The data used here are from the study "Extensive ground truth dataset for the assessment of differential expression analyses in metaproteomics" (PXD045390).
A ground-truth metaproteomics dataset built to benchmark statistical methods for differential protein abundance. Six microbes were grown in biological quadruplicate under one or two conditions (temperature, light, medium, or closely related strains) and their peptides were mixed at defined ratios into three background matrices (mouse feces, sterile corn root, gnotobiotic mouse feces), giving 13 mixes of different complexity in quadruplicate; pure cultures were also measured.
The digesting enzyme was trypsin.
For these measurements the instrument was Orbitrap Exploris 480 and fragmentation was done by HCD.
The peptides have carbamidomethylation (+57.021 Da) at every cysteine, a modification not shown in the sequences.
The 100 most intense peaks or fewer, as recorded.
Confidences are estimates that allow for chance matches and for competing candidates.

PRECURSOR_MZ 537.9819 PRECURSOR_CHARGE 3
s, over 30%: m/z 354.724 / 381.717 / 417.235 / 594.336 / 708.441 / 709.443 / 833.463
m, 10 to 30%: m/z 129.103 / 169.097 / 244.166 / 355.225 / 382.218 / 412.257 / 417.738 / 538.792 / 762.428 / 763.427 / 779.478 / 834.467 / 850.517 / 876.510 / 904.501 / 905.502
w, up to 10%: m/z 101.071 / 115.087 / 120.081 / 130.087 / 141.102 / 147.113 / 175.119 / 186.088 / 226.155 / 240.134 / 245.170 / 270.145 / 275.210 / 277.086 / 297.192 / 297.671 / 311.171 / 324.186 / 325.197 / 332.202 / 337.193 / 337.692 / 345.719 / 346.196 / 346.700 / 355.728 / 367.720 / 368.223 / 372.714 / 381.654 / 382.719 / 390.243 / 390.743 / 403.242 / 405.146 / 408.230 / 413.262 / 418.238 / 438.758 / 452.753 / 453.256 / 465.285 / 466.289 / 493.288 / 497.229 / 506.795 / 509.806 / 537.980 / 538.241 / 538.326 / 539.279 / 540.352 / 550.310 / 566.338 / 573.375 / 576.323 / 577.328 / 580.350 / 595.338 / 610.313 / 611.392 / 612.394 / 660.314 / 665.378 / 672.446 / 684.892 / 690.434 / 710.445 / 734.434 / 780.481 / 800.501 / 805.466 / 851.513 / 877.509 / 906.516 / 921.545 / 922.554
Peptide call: PARPATPAAAPAKPAPK
How sure: secure
Mods: none; Calculated monoisotopic mass: 1610.9257 Da; Precursor error: -1.1 ppm; Bonds covered: 13 of 16; Protein match: Conserved hypothetical exported protein (RL3581, Q1MDA7); Location: 549-565; Order taken from the database: P1-A2, P4-A5, P14-A15
Peak assignments: 147.11 -> y1, 244.17 -> y2, 412.26 -> y4, 540.35 -> y5, 611.39 -> y6, 708.44 -> y7, 354.72 -> y7 2+, 779.48 -> y8, 390.24 -> y8 2+, 850.52 -> y9, 921.55 -> y10, 509.81 -> y11 2+, 169.10 -> b2, 325.20 -> b3, 493.29 -> b5, 594.34 -> b6, 297.67 -> b6 2+, 346.20 -> b7 2+, 762.43 -> b8, 381.72 -> b8 2+, 833.46 -> b9, 417.24 -> b9 2+, 904.50 -> b10, 452.75 -> b10 2+, 684.89 -> b15 2+, 129.10 -> y1-H2O, 130.09 -> y1-NH3, 226.16 -> y2-H2O, 297.19 -> y3-H2O, 576.32 -> b6-H2O, 337.19 -> b7-H2O 2+, 372.71 -> b8-H2O 2+, 408.23 -> b9-H2O 2+, 141.10 -> a2, 566.34 -> a6, 734.43 -> a8, 805.47 -> a9, 876.51 -> a10, 537.98 -> precursor 3+, 240.13 -> int PAA, 270.15 -> int PAT, 311.17 -> int PAAA, 465.29 -> int PAKPA, 245.17 -> y2 iso1, 337.69 -> b7-H2O 2+ iso1, 346.70 -> b7 2+ iso1, 355.23 -> y7 2+ iso1, 355.73 -> y7 2+ iso2, 382.22 -> b8 2+ iso1, 382.72 -> b8 2+ iso2, 390.74 -> y8 2+ iso1, 413.26 -> y4 iso1, 417.74 -> b9 2+ iso1, 418.24 -> b9 2+ iso2, 453.26 -> b10 2+ iso1, 466.29 -> int PAKPA iso1, 577.33 -> b6-H2O iso1, 595.34 -> b6 iso1, 612.39 -> y6 iso1, 709.44 -> y7 iso1, 710.45 -> y7 iso2, 763.43 -> b8 iso1, 780.48 -> y8 iso1, 834.47 -> b9 iso1, 851.51 -> y9 iso1, 877.51 -> a10 iso1, 905.50 -> b10 iso1, 922.55 -> y10 iso1